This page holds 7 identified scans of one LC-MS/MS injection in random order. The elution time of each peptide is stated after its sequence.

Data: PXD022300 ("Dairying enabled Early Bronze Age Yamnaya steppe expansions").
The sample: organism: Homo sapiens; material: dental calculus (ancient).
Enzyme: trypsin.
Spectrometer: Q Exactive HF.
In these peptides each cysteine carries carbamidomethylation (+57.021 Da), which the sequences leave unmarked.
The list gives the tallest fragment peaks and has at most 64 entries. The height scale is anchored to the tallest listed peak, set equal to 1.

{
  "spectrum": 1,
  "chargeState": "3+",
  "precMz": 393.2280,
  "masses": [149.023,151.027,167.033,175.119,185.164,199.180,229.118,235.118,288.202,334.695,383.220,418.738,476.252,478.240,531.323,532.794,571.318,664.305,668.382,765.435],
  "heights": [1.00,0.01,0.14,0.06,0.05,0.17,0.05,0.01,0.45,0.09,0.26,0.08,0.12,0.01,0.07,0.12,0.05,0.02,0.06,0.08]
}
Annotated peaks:
m/z 288.202: y2
m/z 383.220: y6(2+)
m/z 199.180: a2
m/z 532.794: y9(2+)
m/z 476.252: y8(2+)
m/z 334.695: y5(2+)
m/z 765.435: y6
m/z 418.738: y7(2+)
m/z 531.323: y4
m/z 175.119: y1
m/z 668.382: y5
m/z 229.118: int(LD)
m/z 235.118: int(PH)
m/z 478.240: int(PHKD)
Best match: ILDAPHKDLR (confident)
Elution time: 21.3 minutes

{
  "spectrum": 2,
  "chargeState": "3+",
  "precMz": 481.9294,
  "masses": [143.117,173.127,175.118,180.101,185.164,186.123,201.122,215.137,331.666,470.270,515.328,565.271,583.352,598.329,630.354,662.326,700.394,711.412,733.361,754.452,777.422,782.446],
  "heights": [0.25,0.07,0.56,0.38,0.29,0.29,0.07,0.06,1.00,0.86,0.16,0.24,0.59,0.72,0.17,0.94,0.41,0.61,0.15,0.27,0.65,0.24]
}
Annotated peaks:
m/z 331.666: y6(2+)
m/z 662.326: y6
m/z 470.270: b4
m/z 598.329: y6-CH4SO
m/z 711.412: b6
m/z 583.352: b5
m/z 175.118: y1
m/z 754.452: a7
m/z 565.271: y5
m/z 782.446: b7
m/z 733.361: y7
Best match: RALELQAPGVM(ox)SR (confident)
Elution time: 31.3 minutes

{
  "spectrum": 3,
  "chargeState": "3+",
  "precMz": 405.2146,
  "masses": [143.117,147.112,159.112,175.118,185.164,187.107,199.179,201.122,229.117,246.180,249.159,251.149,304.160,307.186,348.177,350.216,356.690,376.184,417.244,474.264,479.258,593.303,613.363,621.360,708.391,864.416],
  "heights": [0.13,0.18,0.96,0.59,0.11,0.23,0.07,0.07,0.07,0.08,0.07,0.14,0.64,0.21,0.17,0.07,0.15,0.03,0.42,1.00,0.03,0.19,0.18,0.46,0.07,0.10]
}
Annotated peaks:
m/z 474.264: y4
m/z 304.160: y2
m/z 175.118: y1
m/z 417.244: y3
m/z 593.303: b5
m/z 251.149: int(LH)
m/z 185.164: a2
m/z 864.416: y7
m/z 350.216: b3
m/z 479.258: b4
Best match: VLHENFGIER (confident)
Elution time: 31.7 minutes

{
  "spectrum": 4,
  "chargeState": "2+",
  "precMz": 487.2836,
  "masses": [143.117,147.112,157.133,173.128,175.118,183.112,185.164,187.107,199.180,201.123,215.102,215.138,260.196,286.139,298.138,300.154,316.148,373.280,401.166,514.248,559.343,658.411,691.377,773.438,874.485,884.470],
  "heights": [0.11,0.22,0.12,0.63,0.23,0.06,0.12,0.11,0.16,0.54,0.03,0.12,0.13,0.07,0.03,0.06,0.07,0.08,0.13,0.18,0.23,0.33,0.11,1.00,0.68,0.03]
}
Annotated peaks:
m/z 773.438: y7
m/z 874.485: y8
m/z 173.128: a2
m/z 201.123: b2
m/z 658.411: y6
m/z 559.343: y5
m/z 147.112: y1
m/z 260.196: y2
m/z 401.166: int(DVAD)
m/z 187.107: int(DV-CO)
m/z 373.280: y3
m/z 286.139: int(DVA)
m/z 316.148: b3
m/z 183.112: b2-H2O
m/z 300.154: int(ADL)
m/z 215.102: int(DV)
m/z 298.138: b3-H2O
Best match: VTDVADLIK (confident)
Elution time: 44.8 minutes

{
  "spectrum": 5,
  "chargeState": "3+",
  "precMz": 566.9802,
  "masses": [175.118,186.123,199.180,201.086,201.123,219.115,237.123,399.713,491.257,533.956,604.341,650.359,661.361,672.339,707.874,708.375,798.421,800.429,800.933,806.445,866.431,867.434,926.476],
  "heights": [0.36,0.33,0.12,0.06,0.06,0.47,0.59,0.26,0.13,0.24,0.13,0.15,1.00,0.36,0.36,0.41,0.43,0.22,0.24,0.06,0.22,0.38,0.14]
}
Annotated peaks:
m/z 661.361: y6
m/z 237.123: y4-H2O(2+)
m/z 798.421: y7
m/z 708.375: y12(2+) iso1
m/z 707.874: y12(2+)
m/z 175.118: y1
m/z 186.123: int(GK)
m/z 399.713: y7(2+)
m/z 800.933: y14(2+) iso1
m/z 533.956: y14(3+)
m/z 800.429: y14(2+)
m/z 650.359: y11(2+)
m/z 926.476: y8
m/z 491.257: y4
m/z 604.341: y5
Best match: VGKDLFIQHGLTTNR (confident)
Elution time: 37.9 minutes

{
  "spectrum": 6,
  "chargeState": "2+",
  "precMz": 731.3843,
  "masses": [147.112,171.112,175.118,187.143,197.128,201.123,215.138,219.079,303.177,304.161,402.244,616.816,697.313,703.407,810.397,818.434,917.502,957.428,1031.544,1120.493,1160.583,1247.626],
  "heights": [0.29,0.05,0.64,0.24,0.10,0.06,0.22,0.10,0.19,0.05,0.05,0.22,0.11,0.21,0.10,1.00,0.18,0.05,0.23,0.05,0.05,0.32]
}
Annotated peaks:
m/z 818.434: y7
m/z 175.118: y1
m/z 1247.626: y11
m/z 187.143: a2
m/z 1031.544: y9
m/z 215.138: b2
m/z 703.407: y6
m/z 303.177: y2
m/z 917.502: y8
m/z 197.128: b2-H2O
m/z 201.123: int(SL)
m/z 402.244: y3
m/z 1160.583: y10
Best match: LTSENVDTSLVQR (confident)
Elution time: 30.9 minutes

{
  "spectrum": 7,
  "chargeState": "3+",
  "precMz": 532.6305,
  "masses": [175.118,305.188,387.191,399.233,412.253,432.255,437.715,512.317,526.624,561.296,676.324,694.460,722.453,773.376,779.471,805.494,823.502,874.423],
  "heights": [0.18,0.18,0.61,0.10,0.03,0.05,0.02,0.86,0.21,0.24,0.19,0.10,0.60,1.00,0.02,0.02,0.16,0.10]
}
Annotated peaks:
m/z 773.376: y6
m/z 512.317: b4
m/z 387.191: y6(2+)
m/z 722.453: b6
m/z 561.296: y4
m/z 526.624: prec-H2O(3+)
m/z 676.324: y5
m/z 305.188: b5(2+)
m/z 175.118: y1
m/z 823.502: b7
m/z 399.233: b3
m/z 874.423: y7
m/z 694.460: a6
m/z 432.255: y3
m/z 412.253: b7(2+)
m/z 805.494: b7-H2O
m/z 437.715: y7(2+)
Best match: RLELPLTPDEKER (confident)
Elution time: 39.3 minutes